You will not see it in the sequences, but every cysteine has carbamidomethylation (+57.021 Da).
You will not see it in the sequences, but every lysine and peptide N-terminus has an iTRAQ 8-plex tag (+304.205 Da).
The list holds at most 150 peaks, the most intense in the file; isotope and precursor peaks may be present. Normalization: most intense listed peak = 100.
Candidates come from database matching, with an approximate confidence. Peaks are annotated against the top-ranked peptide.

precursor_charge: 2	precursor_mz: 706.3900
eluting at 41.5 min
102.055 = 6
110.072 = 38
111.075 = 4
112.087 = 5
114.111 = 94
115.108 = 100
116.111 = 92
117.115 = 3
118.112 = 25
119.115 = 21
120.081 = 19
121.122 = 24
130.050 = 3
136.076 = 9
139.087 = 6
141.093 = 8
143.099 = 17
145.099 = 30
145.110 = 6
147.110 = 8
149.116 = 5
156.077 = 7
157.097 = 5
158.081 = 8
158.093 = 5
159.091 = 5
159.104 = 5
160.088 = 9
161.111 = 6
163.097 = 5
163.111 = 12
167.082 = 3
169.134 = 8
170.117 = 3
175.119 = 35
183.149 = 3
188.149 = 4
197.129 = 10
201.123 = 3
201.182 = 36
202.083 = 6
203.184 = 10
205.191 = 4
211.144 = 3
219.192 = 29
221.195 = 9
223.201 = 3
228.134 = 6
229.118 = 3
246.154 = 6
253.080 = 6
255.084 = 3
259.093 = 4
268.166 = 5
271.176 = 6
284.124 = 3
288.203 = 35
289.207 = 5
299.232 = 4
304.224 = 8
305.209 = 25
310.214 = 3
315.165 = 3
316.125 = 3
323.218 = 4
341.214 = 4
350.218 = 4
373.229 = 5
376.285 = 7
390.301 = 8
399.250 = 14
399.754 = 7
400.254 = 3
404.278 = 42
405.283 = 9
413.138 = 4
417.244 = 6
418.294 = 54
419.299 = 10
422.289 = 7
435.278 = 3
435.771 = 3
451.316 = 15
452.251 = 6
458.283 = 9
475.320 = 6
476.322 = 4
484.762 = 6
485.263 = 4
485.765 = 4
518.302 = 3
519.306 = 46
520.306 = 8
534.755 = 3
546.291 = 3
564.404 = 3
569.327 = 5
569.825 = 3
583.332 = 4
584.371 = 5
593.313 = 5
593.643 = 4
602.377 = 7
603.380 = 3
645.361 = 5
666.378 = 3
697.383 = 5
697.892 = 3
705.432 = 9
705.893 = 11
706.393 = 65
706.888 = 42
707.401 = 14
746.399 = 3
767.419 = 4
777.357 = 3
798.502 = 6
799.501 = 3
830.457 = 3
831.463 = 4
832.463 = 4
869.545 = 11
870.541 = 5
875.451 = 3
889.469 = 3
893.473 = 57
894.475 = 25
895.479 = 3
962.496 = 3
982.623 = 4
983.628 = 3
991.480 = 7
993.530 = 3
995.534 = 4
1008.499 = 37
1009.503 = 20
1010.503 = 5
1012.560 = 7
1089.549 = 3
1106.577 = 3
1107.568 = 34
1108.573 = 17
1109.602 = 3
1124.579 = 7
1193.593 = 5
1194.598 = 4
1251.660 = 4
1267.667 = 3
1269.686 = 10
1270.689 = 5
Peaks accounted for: y1 +R (175.119); y2 +I (288.203); y3 +E (417.244); y4 +E (546.291); y5 +V (645.361); y6 +T (746.399); y7 +F (893.473); y8 +N[+0.9840] (1008.499); b1 +V (404.278); b2 +N[+0.9840] (519.306); b3 +F (666.378); b4 +T (767.419); b6 +VE (995.534); b7 +E (1124.579); y1-NH3 (158.093); y2-NH3 (271.176); y7-H2O (875.451); y8-NH3 (991.480); b7-H2O (1106.577); b7-NH3 (1107.568); a1 (376.285); p-H2O²⁺ (697.383); p²⁺ (706.393); E immonium (102.055); R-NH3 immonium (112.087); reporter (114.111); reporter (115.108); reporter (116.111); reporter (117.115); reporter (118.112); reporter (119.115); reporter (121.122); y2+i (289.207); b1+i (405.283); b2+i (520.306); p²⁺+i (706.888); y7+i (894.475); y7+2i (895.479); y8+i (1009.503); y8+2i (1010.503); b7-NH3+i (1108.573)
Match: VN[+0.9840]FTVEEIR (0.99)
Elemental formula: C56[13C]7H102N15[15N]O20
Precursor error: -0.5 ppm
Share of listed intensity explained: 54%
Bond coverage: 8 of 8
Neutral mass: 1410.765 Da
Stretches of unproven order: none

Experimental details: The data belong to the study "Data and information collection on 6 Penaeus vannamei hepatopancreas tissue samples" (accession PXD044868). In terms of species, the sample is from Penaeus vannamei. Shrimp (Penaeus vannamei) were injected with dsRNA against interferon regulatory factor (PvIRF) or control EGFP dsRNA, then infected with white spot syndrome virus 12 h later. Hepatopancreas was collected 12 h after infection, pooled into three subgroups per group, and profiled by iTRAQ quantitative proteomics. Experimental condition: material: hepatopancreas; treatment: white spot syndrome virus infection; time: 12 h post infection. Enzyme used for proteolysis: trypsin. The measurements were made on Q Exactive HF.